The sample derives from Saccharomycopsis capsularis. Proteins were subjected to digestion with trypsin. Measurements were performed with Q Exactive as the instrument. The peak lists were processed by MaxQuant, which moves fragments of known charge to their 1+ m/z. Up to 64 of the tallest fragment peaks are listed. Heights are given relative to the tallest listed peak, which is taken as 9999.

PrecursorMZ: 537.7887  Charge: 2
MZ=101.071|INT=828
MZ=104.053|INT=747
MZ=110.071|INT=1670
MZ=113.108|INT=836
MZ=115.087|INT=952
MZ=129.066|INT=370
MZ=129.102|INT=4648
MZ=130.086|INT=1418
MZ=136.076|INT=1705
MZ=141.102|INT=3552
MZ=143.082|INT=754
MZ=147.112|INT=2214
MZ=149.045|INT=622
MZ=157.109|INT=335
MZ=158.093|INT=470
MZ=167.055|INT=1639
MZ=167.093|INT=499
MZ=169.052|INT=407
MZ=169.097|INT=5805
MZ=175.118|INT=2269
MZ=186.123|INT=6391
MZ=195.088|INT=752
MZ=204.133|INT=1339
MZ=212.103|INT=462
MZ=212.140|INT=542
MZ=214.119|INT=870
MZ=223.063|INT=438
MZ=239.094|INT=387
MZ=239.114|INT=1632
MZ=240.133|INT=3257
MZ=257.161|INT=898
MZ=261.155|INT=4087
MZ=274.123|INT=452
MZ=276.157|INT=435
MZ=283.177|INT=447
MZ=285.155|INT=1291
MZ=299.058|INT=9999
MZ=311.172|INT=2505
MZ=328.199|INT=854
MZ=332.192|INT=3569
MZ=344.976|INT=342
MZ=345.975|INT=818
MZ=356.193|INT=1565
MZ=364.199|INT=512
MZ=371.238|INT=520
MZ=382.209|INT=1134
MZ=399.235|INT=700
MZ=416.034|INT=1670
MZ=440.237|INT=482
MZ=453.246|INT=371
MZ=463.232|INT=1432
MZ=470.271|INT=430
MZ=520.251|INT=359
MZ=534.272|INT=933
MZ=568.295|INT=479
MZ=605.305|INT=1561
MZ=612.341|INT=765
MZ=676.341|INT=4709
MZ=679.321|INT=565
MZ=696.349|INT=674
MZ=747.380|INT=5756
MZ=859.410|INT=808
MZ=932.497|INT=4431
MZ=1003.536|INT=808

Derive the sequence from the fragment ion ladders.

The precursor at m/z 537.7887 with charge 2+ has a neutral mass of 1073.563 Da.

y series from the C-terminal end, starting value H2O + H+ (19.018):
y1 147.112: +128.094 = K
y2 204.133: +57.021 = G
y3 261.155: +57.022 = G
y4 332.192: +71.037 = A
y5 463.232: +131.040 = M
y6 534.272: +71.040 = A
y7 605.305: +71.033 = A
y8 676.341: +71.036 = A
y9 747.380: +71.039 = A
y10 932.497: +185.117 = K(+57.02)
y11 1003.536: +71.039 = A
How far from the last y ion to MH+? 71.03 = A

b series, read from the N-terminus, starting from a proton (1.007):
b2 143.082: +142.075 = perhaps A + A
b3 328.199: +185.117 = K(+57.02)
b4 399.235: +71.036 = A
b5 470.271: +71.036 = A
b7 612.341: +142.070 = perhaps A + A

So the match is AAK[Carbamidomethyl]AAAAMAGGK, and its mass works out to 1073.565 Da.

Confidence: 90%
Peak identities: 104.053 immonium M; 115.087 a2; 129.102 y1-H2O; 130.086 y1-NH3; 143.082 b2; 147.112 y1; 186.123 y2-H2O; 204.133 y2; 214.119 int. AAA; 261.155 y3; 274.123 int. AAM; 285.155 int. AAAA; 311.172 b3-NH3; 328.199 b3; 332.192 y4; 371.238 a4; 382.209 b4-NH3; 399.235 b4; 453.246 b5-NH3; 463.232 y5; 470.271 b5; 534.272 y6; 605.305 y7; 612.341 b7; 676.341 y8; 747.380 y9; 932.497 y10; 1003.536 y11